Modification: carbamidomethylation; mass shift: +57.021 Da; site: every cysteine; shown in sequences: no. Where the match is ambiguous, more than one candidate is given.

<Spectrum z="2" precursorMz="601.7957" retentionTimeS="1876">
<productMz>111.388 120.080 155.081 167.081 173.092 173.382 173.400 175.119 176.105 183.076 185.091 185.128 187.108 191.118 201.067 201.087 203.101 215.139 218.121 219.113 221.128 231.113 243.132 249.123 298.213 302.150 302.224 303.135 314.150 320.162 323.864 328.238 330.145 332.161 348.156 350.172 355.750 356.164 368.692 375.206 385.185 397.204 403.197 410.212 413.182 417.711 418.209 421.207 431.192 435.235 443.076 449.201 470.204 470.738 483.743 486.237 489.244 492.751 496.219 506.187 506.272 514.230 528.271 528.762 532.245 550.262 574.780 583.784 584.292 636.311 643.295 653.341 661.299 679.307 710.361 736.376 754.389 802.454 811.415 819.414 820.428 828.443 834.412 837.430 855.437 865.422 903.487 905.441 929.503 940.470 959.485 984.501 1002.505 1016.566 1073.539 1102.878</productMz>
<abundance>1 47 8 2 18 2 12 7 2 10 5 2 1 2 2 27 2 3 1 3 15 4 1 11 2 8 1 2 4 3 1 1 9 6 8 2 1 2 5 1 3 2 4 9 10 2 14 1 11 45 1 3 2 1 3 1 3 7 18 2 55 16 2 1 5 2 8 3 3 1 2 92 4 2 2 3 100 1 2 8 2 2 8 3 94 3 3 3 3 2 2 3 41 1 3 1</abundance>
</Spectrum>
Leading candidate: EAFTTFAPYR (99%)
Modified residues: none
Intensity explained: 77%
Precursor neutral mass: 1201.577 Da
Residues the ladder does not order: P8-Y9
Matched peaks: Imm-F 120.080; a2 173.092; y1 175.119; b2-H2O 183.076; internal TT-H2O 185.091; internal AF-CO 191.118; b2 201.087; internal TT 203.101; internal AF 219.113; internal FT-CO 221.128; internal FT-H2O 231.113; internal FT 249.123; a3 320.162; b3-H2O 330.145; internal APY 332.161; b3 348.156; internal FTT 350.172; y6-H2O(2+) 368.692; y3-NH3 418.209; a4 421.207; b4-H2O 431.192; y3 435.235; b4 449.201; y4-NH3 489.244; y8-H2O(2+) 492.751; y4 506.272; y9-H2O(2+) 528.271; y9-NH3(2+) 528.762; b5-H2O 532.245; y5-NH3 636.311; y5 653.341; b6-H2O 679.307; y6-H2O 736.376; y6 754.389; y7-H2O 837.430; y7 855.437; y8-H2O 984.501; y8 1002.505; y9 1073.539

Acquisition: Biological source: Ferrimicrobium acidiphilum DSM 19497. The peptides come from proteins digested with trypsin. Spectra were acquired by HCD fragmentation; the instrument was Orbitrap Fusion.